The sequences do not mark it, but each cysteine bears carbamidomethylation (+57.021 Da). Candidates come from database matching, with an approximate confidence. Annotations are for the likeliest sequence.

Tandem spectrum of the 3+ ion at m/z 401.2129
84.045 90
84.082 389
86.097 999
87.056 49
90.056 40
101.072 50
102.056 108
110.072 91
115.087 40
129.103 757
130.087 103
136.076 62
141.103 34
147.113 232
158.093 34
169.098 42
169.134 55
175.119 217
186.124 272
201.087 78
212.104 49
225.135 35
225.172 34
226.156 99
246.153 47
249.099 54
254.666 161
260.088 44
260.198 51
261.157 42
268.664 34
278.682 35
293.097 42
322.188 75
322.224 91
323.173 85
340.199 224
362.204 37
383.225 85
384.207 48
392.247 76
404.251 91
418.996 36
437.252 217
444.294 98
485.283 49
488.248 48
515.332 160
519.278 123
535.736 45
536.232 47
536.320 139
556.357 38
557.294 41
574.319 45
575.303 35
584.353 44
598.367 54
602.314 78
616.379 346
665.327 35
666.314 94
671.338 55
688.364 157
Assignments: 147.113 = y_1 +K | 260.198 = y_2 +I | 404.251 = y_4 +GS | 519.278 = y_5 +N(+0.98) | 666.314 = y_6 +M(+15.99) | 226.156 = b_2 +KP | 340.199 = b_3 +N | 437.252 = b_4 +P | 536.320 = b_5 +V | 268.664 = b_5++ | 129.103 = y_1-H2O | 130.087 = y_1-NH3 | 602.314 = y_6-CH4SO | 322.188 = b_3-H2O | 323.173 = b_3-NH3 | 260.088 = internal N(+0.98)GS | 84.082 = immonium K-NH3 | 86.097 = immonium L/I | 87.056 = immonium N
Proposed sequence: KPNPVM(+15.99)N(+0.98)GSIK
Chance of being right: 99%
Modified residues: oxidation on M6 and deamidation on N7
Monoisotopic mass: 1200.6173 Da
Explained intensity: 53%
Backbone bonds with an ion: 8 of 10
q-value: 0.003
Source protein: Sushi, von Willebrand factor type A, EGF and pentraxin domain-containing protein 1 (SVEP1, Q4LDE5)
Residues: 2777-2787
Organism: Homo sapiens
Neutral mass: 1200.617 Da

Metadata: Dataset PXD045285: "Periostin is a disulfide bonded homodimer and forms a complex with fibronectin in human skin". This sample is of Homo sapiens origin. Experimental condition: material: pulmonary fibroblasts; fraction: gel band 2; extract: silver-stained gel band, in-gel tryptic digest. Proteins were proteolysed with trypsin. Recorded with HCD fragmentation (instrument: Orbitrap Eclipse).